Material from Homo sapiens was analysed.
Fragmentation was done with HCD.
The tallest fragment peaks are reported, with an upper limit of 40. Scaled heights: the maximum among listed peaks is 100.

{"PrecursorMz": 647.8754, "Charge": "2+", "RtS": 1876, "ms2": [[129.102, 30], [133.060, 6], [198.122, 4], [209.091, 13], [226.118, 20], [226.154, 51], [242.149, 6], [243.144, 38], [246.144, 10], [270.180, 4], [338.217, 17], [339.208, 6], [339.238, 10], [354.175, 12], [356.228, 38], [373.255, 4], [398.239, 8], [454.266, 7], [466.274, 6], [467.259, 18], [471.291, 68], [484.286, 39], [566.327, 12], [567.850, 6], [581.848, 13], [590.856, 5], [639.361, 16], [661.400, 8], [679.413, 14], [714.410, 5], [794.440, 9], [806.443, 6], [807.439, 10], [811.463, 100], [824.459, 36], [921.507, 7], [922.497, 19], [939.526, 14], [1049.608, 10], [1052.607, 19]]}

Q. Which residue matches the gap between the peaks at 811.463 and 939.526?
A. The interval measures 128.063 and matches glutamine (Q), residue mass 128.059.

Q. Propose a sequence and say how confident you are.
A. NKLQPGSVPKIN
Certainty: high

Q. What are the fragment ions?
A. 133.060 -> y1, 246.144 -> y2, 471.291 -> y4, 714.410 -> y7, 811.463 -> y8, 939.526 -> y9, 1052.607 -> y10, 590.856 -> y11(2+), 243.144 -> b2, 356.228 -> b3, 484.286 -> b4, 824.459 -> b8, 921.507 -> b9, 1049.608 -> b10, 581.848 -> b11(2+), 454.266 -> y4-17, 794.440 -> y8-17, 922.497 -> y9-17, 226.118 -> b2-17, 338.217 -> b3-18, 466.274 -> b4-18, 467.259 -> b4-17, 806.443 -> b8-18, 807.439 -> b8-17, 639.361 -> precursor-17(2+), 226.154 -> int(PK), 242.149 -> int(LQ), 339.238 -> int(PKI), 566.327 -> int(PGSVPK)

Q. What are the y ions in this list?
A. y1, y2, y4, y7, y8, y9, y10 and y11.

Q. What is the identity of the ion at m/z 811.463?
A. The m/z 811.463 peak is y8, meaning the last 8 residues (PGSVPKIN), charge 1+.

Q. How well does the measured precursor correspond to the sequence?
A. From the calculated m/z, 647.8775, an error of -3.3 ppm follows.

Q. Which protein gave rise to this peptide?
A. Calponin-2 (CNN2, Q99439), residues 65 to 76.